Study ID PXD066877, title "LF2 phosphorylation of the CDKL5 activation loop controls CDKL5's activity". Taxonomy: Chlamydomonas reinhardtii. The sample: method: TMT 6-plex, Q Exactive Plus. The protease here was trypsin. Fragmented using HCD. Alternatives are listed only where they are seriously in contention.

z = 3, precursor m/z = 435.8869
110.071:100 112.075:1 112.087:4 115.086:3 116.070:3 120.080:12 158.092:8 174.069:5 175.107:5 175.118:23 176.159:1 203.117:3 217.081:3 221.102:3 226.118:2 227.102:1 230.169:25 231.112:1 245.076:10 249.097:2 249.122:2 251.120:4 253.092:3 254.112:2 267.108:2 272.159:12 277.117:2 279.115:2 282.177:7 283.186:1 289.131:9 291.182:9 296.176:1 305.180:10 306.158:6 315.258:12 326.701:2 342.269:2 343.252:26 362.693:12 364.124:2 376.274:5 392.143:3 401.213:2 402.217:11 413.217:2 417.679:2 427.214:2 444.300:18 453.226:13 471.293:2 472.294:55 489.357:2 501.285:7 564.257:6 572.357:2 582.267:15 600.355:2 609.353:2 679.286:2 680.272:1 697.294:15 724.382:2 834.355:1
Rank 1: (tmt)-LEHDEFMR - very strong
Elemental formula: C54[13C]4H89N14[15N]O17S
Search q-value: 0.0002
Protein's organism: Chlamydomonas reinhardtii
Order not shown by the fragments: none
Assignments: 110.071 -> immonium H, 472.294 -> b2, 343.252 -> b1, 230.169 -> intact tag, 175.118 -> y1, 444.300 -> a2, 582.267 -> y4, 697.294 -> y5, 453.226 -> y3, 315.258 -> a1, 362.693 -> b4^2, 120.080 -> immonium F, 305.180 -> b3^2, 245.076 -> internal-DE, 289.131 -> y2-17, 158.092 -> y1-17, 306.158 -> y2, 564.257 -> y4-18, 251.120 -> internal-FM-28, 112.087 -> immonium R-17, 217.081 -> internal-DE-28, 392.143 -> internal-DEF, 253.092 -> internal-HD, 427.214 -> b5^2, 249.122 -> internal-EF-28, 277.117 -> internal-EF, 417.679 -> y6^2, 609.353 -> b3, 249.097 -> internal-EH-18, 724.382 -> b4, 279.115 -> internal-FM, 267.108 -> internal-EH, 679.286 -> y5-18, 296.176 -> b3-18^2, 680.272 -> y5-17, 834.355 -> y6